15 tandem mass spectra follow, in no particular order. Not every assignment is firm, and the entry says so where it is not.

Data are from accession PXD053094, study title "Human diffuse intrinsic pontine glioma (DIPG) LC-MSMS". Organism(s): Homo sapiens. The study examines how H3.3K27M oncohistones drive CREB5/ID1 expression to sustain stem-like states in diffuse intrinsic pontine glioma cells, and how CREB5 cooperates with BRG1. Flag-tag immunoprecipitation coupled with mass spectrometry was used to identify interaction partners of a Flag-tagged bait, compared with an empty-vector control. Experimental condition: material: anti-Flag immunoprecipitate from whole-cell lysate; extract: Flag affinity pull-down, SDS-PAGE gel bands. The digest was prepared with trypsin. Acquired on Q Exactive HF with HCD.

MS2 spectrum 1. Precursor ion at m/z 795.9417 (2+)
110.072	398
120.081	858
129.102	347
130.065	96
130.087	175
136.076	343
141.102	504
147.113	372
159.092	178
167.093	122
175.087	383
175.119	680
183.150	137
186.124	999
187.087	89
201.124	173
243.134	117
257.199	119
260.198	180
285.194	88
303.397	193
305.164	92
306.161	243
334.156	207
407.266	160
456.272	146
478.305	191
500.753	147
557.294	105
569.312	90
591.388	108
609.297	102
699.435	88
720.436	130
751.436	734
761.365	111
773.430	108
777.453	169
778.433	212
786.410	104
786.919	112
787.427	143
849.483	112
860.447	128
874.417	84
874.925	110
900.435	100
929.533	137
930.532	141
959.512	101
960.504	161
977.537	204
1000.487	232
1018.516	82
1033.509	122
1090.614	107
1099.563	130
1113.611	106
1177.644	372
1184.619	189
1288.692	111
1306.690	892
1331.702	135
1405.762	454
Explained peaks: 186.124 (b1); 1306.690 (y11); 120.081 (imm. F); 1405.762 (y12); 147.113 (y1); 1177.644 (y10); 129.102 (y1-H2O); 1000.487 (b8); 977.537 (y8); 478.305 (y4); 1184.619 (b10); 260.198 (y2); 130.087 (y1-NH3); 201.124 (internal SL); 960.504 (y8-NH3); 407.266 (y3); 500.753 (b8++); 787.427 (parent-NH3++); 1331.702 (b11); 720.436 (y6); 257.199 (a2); 243.134 (internal EI); 849.483 (y7); 1288.692 (y11-H2O); 591.388 (y5); 1090.614 (y9); 557.294 (b9++); 959.512 (y8-H2O); 285.194 (b2)
Peptide call: (+57.02)-KVESLQEEIAFLK - fairly high

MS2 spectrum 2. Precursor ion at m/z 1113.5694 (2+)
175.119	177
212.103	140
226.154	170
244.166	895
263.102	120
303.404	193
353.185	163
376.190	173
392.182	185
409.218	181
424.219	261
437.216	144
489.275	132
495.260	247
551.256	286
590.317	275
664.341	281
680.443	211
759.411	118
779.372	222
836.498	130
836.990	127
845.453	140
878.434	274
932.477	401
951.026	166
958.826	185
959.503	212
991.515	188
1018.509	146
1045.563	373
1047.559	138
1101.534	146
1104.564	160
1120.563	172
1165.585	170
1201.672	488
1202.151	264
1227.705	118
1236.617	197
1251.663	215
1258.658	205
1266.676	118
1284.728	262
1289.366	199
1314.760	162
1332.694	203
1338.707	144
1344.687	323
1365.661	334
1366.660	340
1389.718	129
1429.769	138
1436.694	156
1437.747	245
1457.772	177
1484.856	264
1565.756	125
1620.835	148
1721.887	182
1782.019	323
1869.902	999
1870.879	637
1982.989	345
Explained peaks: 1869.902 (b15); 244.166 (y2); 1982.989 (b16); 1366.660 (b11); 1344.687 (y11); 392.182 (b3); 1721.887 (y14); 1457.772 (y12); 376.190 (internal LFD); 226.154 (y2-H2O); 1104.564 (parent-H2O++); 1620.835 (y13); 489.275 (internal LFDI)
Peptide call: LDYITYLSIFDQLFDIPK with a sodium ion in place of a proton (+21.982 Da); the site is not settled - low

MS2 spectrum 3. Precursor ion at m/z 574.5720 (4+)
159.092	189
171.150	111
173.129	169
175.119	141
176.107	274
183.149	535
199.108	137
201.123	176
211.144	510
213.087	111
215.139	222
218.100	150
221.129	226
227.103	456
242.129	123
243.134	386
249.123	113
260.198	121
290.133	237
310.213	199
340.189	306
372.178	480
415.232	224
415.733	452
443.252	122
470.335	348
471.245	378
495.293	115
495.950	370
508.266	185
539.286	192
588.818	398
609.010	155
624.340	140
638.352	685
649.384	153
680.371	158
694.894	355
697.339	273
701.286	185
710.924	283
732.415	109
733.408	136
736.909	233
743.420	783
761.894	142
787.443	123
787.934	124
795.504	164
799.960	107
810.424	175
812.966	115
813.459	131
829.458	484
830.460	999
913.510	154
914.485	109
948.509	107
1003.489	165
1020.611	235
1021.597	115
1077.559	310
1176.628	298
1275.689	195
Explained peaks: 743.420 (y13++); 638.352 (y11++); 372.178 (b3); 588.818 (y10++); 243.134 (b2); 471.245 (b4); 495.950 (y13+++); 694.894 (y12++); 1077.559 (y9); 340.189 (internal PEL); 1176.628 (y10); 697.339 (b6); 215.139 (a2); 310.213 (internal PLV); 1275.689 (y11); 539.286 (y9++); 810.424 (b7); 609.010 (y16+++); 624.340 (y5); 443.252 (a4); 495.293 (y4); 799.960 (y14++); 948.509 (y8)
Peptide call: IEEVPELPLVVED(-18.01)KVEGYKK - medium; or IEEVPELPLVVE(-18.01)DKVEGYKK - very low
The fragments leave the site open.

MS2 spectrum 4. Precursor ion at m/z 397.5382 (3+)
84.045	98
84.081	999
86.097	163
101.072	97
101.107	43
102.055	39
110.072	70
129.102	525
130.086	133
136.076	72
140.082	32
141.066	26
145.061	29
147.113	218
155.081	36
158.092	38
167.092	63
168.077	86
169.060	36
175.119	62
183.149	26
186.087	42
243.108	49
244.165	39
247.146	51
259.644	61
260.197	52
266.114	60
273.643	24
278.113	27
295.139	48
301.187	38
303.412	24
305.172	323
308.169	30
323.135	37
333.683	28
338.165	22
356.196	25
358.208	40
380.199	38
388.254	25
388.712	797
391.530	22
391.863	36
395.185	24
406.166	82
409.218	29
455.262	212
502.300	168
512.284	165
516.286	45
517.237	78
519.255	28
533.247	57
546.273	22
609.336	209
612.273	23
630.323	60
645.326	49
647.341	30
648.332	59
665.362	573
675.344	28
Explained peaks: no ion series assigned
Peptide call: no reliable match

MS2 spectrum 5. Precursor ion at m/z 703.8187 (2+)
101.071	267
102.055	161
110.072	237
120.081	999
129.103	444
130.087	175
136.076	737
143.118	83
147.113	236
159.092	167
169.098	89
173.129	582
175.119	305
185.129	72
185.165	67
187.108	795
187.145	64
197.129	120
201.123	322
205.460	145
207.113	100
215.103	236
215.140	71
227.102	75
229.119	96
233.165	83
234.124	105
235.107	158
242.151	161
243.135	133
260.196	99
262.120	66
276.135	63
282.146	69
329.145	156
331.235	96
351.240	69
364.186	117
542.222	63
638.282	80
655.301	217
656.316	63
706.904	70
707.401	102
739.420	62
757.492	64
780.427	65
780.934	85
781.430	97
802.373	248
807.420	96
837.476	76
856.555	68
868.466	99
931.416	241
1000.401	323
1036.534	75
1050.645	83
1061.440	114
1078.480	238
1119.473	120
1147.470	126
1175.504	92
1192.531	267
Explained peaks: 120.081 (imm. F); 187.108 (a2); 1000.401 (b8); 101.071 (imm. Q); 1192.531 (y9); 802.373 (y6); 931.416 (y7); 1078.480 (y8); 215.103 (b2); 655.301 (y5); 102.055 (imm. E); 242.151 (y2-H2O); 329.145 (b3); 243.135 (y2-NH3); 1147.470 (b9); 1119.473 (a9); 1175.504 (y9-NH3); 638.282 (y5-NH3)
Peptide call: DVNFEFPEFQL with a sodium ion in place of a proton (+21.982 Da); the site is not settled - fairly high

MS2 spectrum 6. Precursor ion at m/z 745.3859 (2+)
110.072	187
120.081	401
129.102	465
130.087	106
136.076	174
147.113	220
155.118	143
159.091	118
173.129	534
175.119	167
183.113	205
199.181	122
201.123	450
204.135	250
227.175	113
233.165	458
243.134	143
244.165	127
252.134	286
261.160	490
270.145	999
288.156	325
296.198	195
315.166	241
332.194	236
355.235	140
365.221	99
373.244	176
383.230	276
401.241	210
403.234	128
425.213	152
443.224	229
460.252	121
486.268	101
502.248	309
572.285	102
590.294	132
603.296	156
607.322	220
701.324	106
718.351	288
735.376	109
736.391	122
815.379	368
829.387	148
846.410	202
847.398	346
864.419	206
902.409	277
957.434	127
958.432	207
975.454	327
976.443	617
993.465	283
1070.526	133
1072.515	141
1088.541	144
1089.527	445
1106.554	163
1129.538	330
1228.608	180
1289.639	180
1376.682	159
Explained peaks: no ion series assigned
Peptide call: unidentified

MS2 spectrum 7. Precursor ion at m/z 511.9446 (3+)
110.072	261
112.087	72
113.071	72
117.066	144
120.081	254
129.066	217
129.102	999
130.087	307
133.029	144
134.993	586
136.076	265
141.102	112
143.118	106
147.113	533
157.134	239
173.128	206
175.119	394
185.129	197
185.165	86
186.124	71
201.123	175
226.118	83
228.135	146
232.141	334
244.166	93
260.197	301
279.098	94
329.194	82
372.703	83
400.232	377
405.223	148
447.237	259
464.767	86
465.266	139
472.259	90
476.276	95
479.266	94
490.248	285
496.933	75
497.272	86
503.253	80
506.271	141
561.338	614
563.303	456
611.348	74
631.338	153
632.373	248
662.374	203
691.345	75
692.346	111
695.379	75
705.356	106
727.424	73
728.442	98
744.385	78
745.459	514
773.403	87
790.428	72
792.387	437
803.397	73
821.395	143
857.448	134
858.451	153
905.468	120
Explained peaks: 129.102 (y1-H2O); 147.113 (y1); 563.303 (y5); 130.087 (y1-NH3); 260.197 (y2); 662.374 (y6); 631.338 (y11++); 117.066 (a1); 506.271 (parent-NH3+++); 905.468 (y8); 476.276 (y4); 773.403 (y7-NH3); 372.703 (b6++); 744.385 (b6); 695.379 (y12++); 611.348 (b5-H2O); 790.428 (y7)
Peptide call: (+57.02)-SKDKLDQVSSEIK - medium

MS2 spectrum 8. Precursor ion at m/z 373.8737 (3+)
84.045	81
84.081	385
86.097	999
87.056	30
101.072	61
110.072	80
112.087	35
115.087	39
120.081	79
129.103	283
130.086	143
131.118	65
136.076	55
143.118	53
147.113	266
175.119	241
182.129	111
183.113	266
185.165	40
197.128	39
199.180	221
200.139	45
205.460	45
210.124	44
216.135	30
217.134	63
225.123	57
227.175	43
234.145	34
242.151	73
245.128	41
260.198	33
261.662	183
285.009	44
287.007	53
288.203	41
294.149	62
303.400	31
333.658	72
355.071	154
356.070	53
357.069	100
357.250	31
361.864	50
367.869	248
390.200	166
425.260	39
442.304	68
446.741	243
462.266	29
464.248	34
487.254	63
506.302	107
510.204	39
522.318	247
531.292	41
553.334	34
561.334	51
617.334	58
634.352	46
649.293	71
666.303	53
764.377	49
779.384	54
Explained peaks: 86.097 (imm. L/I); 84.081 (imm. K-NH3); 129.103 (y1-H2O); 147.113 (y1); 367.869 (parent-H2O+++); 446.741 (y8++); 390.200 (y7++); 130.086 (y1-NH3); 84.045 (imm. Q-NH3); 333.658 (y6++); 649.293 (y6-NH3); 101.072 (a1); 779.384 (y7); 666.303 (y6); 200.139 (a2); 210.124 (b2-H2O); 464.248 (y4); 260.198 (y2)
Peptide call: QVLIDSM(+15.99)GLK - fairly high

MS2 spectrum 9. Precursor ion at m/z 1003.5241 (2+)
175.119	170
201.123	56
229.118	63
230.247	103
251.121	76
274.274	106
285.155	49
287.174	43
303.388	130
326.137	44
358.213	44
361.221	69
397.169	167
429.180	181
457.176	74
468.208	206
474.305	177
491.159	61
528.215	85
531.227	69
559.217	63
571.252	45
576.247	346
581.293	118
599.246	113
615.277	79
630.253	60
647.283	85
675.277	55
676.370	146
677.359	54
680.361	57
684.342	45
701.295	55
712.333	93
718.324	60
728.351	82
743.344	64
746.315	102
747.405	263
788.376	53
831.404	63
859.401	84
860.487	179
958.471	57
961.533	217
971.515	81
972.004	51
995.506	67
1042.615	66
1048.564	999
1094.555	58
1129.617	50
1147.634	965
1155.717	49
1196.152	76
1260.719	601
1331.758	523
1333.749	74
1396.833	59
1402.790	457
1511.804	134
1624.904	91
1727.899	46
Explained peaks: 1048.564 (y10); 1147.634 (y11); 1260.719 (y12); 1331.758 (y13); 1402.790 (y14); 747.405 (y7); 961.533 (y9); 860.487 (y8); 474.305 (y4); 175.119 (y1); 397.169 (internal D(-18.01)DIA); 676.370 (y6); 746.315 (b7); 647.283 (a6); 859.401 (b8); 251.121 (a2); 457.176 (internal MD(-18.01)DI); 361.221 (y3); 831.404 (a8); 229.118 (internal DI); 491.159 (b4); 718.324 (a7); 958.471 (b9); 201.123 (internal DI-CO); 675.277 (b6); 1129.617 (y11-H2O); 1727.899 (y17); 326.137 (internal D(-18.01)DI)
Peptide call: FMD(-18.01)DIAALVSTIASDIVSR - low; or FMDD(-18.01)IAALVSTIASDIVSR - low
The fragments leave the site open.

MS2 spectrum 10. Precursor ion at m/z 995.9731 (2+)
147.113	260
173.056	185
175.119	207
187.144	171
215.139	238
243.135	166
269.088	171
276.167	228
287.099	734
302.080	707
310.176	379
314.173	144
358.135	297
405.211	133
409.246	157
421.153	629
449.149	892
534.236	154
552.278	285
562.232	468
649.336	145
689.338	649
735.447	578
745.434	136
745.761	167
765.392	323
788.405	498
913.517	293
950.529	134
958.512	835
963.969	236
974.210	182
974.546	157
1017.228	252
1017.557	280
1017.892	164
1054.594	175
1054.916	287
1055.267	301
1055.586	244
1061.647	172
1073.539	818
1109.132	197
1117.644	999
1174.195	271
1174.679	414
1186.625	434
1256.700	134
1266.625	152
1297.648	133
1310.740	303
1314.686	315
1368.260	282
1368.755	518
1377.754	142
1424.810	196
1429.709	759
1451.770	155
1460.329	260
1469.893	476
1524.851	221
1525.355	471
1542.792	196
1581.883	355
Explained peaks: 449.149 (b4); 958.512 (y8); 1073.539 (y9); 1429.709 (y12); 302.080 (b3); 689.338 (y5); 421.153 (a4); 788.405 (y6); 562.232 (b5); 1186.625 (y10); 1314.686 (y11); 552.278 (y4); 963.969 (parent-CH4SO++); 276.167 (y2); 175.119 (y1); 1542.792 (y13); 534.236 (a5); 649.336 (y11-NH3++); 405.211 (y3); 1297.648 (y11-NH3)
Peptide call: M(+15.99)N(-17.03)GFIDQIDGIVHFETR - medium

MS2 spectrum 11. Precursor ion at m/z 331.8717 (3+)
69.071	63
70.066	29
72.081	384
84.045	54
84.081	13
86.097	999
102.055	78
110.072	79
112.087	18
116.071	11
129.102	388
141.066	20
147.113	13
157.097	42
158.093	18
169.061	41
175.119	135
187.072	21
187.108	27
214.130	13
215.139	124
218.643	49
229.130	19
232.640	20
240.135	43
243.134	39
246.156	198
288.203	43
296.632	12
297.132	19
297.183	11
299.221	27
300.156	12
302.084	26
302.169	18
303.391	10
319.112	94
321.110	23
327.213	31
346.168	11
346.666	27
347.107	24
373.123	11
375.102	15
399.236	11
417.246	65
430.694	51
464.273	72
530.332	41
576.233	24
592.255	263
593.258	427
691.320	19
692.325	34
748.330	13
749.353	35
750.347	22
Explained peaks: 86.097 (imm. L/I); 175.119 (y1); 110.072 (imm. H); 102.055 (imm. E); 464.273 (b3); 417.246 (y3); 84.045 (imm. E-H2O); 288.203 (y2); 530.332 (y4); 327.213 (b2); 299.221 (a2); 232.640 (b3++); 158.093 (y1-NH3); 112.087 (imm. R-NH3); 214.130 (b1); 399.236 (y3-H2O)
Peptide call: (+57.02)-RIHLELR - low

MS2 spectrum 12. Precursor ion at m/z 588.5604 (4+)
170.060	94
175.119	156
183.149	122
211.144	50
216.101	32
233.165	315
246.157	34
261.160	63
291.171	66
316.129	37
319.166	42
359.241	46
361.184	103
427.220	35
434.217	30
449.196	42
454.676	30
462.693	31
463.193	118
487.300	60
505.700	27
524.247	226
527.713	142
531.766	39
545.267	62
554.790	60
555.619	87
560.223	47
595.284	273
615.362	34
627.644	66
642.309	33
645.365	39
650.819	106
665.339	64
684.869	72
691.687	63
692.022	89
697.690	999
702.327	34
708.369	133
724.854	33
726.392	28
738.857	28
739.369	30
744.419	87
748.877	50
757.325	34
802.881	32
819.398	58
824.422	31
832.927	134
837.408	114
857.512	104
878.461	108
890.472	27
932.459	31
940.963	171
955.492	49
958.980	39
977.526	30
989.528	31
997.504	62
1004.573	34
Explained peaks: 233.165 (a2); 940.963 (y17++); 175.119 (y1); 832.927 (y15++); 650.819 (y11++); 261.160 (b2); 997.504 (y18++); 545.267 (y9-NH3++); 487.300 (y4); 748.877 (y13++); 359.241 (y3); 427.220 (internal PLSE); 615.362 (y5); 246.157 (y2); 642.309 (y11-NH3++); 932.459 (y17-NH3++); 824.422 (y15-NH3++)
Peptide call: FIPLSEPAPVPPIPNEQQLAR + a potassium ion in place of a proton (+37.956 Da) (site open) - fairly high

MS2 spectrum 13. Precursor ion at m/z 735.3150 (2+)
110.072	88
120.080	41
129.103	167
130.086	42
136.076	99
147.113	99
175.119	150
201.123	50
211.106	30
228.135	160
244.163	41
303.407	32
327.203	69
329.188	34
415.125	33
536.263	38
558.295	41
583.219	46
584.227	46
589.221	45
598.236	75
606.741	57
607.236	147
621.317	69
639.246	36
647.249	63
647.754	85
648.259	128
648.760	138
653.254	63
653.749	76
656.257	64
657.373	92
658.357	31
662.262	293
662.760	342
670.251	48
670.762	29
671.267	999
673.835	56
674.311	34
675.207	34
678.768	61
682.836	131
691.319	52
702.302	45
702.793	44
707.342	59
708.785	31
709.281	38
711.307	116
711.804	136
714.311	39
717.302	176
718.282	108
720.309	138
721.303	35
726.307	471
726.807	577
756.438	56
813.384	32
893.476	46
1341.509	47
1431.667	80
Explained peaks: 726.807 (parent-NH3++); 726.307 (parent-H2O++); 129.103 (y1-H2O); 228.135 (b2); 147.113 (y1); 136.076 (imm. Y); 327.203 (b3); 678.768 (y11++); 130.086 (y1-NH3); 536.263 (y5); 211.106 (b2-NH3)
Peptide call: INVYYNESSSQK and a calcium ion in place of two protons (+37.947 Da), position not fixed by the fragments - low

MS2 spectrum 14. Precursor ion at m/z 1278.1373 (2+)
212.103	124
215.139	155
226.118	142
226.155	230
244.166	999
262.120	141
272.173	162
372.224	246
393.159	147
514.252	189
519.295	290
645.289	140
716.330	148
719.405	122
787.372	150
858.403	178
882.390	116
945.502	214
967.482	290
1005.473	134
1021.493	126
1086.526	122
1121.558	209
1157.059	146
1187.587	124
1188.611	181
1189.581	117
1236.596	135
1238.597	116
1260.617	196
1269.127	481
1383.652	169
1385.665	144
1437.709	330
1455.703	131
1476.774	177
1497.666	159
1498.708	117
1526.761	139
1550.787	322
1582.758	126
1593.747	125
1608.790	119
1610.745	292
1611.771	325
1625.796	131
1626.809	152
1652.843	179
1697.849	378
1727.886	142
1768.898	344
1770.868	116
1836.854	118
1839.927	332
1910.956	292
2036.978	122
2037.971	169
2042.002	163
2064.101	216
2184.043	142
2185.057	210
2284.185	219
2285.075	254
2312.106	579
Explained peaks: 244.166 (y2); 2312.106 (b22); 1269.127 (parent-H2O++); 1697.849 (y15); 1768.898 (y16); 1839.927 (y17); 1437.709 (y13); 1550.787 (y14); 1910.956 (y18); 1610.745 (b15); 519.295 (y5); 372.224 (y4); 226.155 (y2-H2O); 945.502 (y9); 2185.057 (b20 M+1); 1121.558 (y21++); 514.252 (b5); 858.403 (b9); 2037.971 (b19 M+1); 2042.002 (y19); 1497.666 (b14); 215.139 (a2); 787.372 (b8); 716.330 (b7); 1157.059 (y22++); 226.118 (internal GAP); 2184.043 (b20); 645.289 (b6); 1005.473 (b10); 1021.493 (y19++); 1582.758 (a15); 1593.747 (b15-NH3); 719.405 (y7); 2036.978 (b19); 1836.854 (b17)
Peptide call: ELAAEMAAAFLNENLPESIFGAPK plus a sodium ion in place of a proton (+21.982 Da), site not determined - fairly high; or LEAAEMAAAFLNENLPESIFGAPK with a sodium ion in place of a proton (+21.982 Da); the site is not settled - very low
The order of two neighbouring residues is in doubt.

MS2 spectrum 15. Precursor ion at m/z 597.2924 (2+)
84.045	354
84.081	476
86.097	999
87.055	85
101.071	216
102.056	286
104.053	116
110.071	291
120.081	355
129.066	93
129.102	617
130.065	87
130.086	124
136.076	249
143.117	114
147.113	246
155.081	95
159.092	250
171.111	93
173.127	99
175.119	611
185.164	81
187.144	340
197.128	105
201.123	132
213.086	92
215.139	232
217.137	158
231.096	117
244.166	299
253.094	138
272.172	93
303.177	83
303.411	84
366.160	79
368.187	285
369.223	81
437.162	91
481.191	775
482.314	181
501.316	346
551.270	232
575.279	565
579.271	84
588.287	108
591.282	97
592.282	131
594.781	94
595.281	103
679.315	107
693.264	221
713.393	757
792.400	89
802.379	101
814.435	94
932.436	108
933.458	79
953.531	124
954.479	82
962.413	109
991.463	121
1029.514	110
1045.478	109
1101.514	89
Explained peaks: 86.097 (imm. L/I); 481.191 (b4); 713.393 (y6); 175.119 (y1); 501.316 (y4); 187.144 (a2); 215.139 (b2); 693.264 (b6); 962.413 (y8-NH3); 588.287 (parent-H2O++); 197.128 (b2-H2O); 87.055 (imm. N); 366.160 (b3)
Peptide call: TLEDPDLNVR plus a sodium ion in place of a proton (+21.982 Da), site not determined - fairly high